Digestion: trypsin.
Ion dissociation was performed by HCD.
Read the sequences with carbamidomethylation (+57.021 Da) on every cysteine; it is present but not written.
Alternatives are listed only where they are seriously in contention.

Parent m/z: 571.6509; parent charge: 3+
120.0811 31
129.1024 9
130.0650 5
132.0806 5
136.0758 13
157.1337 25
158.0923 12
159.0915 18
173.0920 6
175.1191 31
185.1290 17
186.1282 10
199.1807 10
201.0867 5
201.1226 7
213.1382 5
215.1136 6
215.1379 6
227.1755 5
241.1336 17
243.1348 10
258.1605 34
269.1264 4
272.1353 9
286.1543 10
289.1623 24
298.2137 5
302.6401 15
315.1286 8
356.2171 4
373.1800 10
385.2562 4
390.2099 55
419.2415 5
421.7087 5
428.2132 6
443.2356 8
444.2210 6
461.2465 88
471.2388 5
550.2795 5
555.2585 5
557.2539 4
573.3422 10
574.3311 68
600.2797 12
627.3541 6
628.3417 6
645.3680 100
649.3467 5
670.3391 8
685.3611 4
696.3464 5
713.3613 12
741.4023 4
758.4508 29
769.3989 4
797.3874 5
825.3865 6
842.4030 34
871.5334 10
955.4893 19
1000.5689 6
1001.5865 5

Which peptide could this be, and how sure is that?
1. WVGGAEIELIAIATGGR	secure, 99%

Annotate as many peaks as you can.
175.1191 → y(1)
289.1623 → y(3)
390.2099 → y(4)
461.2465 → y(5)
574.3311 → y(6)
645.3680 → y(7)
758.4508 → y(8)
871.5334 → y(9)
286.1543 → b(2)
471.2388 → b(5)
600.2797 → b(6)
713.3613 → b(7)
842.4030 → b(8)
955.4893 → b(9)
158.0923 → y(1)-NH3
215.1136 → y(2)-NH3
272.1353 → y(3)-NH3
373.1800 → y(4)-NH3
443.2356 → y(5)-H2O
444.2210 → y(5)-NH3
627.3541 → y(7)-H2O
628.3417 → y(7)-NH3
258.1605 → a(2)
157.1337 → int(IA-CO)
173.0920 → int(AT)
185.1290 → int(IA)
199.1807 → int(LI-CO)
201.0867 → int(AE)
215.1379 → int(EI-CO)
227.1755 → int(LI)
243.1348 → int(EI)
298.2137 → int(LIA)
315.1286 → int(GGAE)
356.2171 → int(IEL)
159.0915 → imm. W

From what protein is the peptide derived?
T-complex protein 1 subunit epsilon (EmuJ_000717700, A0A068Y534), residues 327 to 343.